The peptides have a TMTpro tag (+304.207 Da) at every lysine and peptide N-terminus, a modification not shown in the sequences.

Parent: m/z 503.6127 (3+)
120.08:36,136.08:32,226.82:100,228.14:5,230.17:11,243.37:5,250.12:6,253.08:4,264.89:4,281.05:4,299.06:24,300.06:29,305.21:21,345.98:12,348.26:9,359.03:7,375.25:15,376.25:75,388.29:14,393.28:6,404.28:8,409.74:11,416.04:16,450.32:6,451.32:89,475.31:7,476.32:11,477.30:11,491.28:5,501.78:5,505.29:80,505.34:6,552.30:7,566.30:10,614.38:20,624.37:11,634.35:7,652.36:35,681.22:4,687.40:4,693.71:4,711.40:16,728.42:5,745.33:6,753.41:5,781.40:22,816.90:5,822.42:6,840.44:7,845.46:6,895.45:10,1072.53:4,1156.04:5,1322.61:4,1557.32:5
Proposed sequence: AEFENYK
Confidence: near certain, 99%
PTMs: only the fixed ones; Elemental formula: C57[13C]14H107N11[15N]4O20; Calculated monoisotopic mass: 1507.8168 Da; Precursor mass error: -0.3 ppm; Bond coverage: 6 of 6; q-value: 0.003; From protein: Protein GrpE (grpE, Q6MGQ3); Residues: 43-49; Species: Bdellovibrio bacteriovorus; Measured neutral mass: 1507.816 Da; Residues the ladder does not order: none
Peak labels:
y1 451.32
y2 614.38
y3 728.42
b1 376.25
b2 505.29
b3 652.36
b4 781.40
b5 895.45
y3-NH3 711.40
y4-NH3 840.44
b3-H2O 634.35
a1 348.26
a2 477.30
a3 624.37
a4 753.41
immonium F 120.08
immonium Y 136.08
cleaved tag 305.21

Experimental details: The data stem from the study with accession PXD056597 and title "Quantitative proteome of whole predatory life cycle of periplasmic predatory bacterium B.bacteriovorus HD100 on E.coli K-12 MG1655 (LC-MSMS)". The sample under study is from Bdellovibrio bacteriovorus HD100. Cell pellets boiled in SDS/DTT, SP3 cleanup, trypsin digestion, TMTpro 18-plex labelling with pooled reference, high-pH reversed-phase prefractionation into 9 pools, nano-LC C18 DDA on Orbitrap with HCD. Conditions of this sample: strain: HD100 and K-12 MG1655; material: cell pellet; genotype: wild type; medium: Ca/HEPES buffer. Digestion: trypsin. Spectrometer: Orbitrap Fusion Lumos.